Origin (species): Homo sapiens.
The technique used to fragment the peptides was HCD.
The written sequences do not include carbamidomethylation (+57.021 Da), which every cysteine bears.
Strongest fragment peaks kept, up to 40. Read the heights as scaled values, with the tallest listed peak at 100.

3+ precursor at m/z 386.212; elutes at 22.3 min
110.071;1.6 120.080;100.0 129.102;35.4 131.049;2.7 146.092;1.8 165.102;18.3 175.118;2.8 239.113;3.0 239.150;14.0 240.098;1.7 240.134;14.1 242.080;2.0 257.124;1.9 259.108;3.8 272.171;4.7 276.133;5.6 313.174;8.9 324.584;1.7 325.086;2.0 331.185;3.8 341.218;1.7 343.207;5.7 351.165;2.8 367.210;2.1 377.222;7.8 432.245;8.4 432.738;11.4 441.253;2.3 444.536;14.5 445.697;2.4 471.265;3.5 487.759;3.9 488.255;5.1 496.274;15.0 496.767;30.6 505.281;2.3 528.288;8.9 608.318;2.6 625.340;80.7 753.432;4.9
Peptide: FQQKPGQAPR (confidence 0.99)
Modifications: none
Molecular formula: C51H81N17O14
Calculated monoisotopic mass: 1155.6149 Da
Share of listed intensity explained: 65%
Bond coverage: 9 of 9
Precursor neutral mass: 1155.614 Da
Fragment ions: F immonium 120.080, y1 175.118, int QQ 257.124, b2-NH3 259.108, y2 272.171, b2 276.133, y6++ 313.174, y3 343.207, y7++ 377.222, y8-NH3++ 432.738, y8++ 441.253, y4 471.265, y9-NH3++ 496.767, y9++ 505.281, y5 528.288, y6-NH3 608.318, y6 625.340, y7 753.432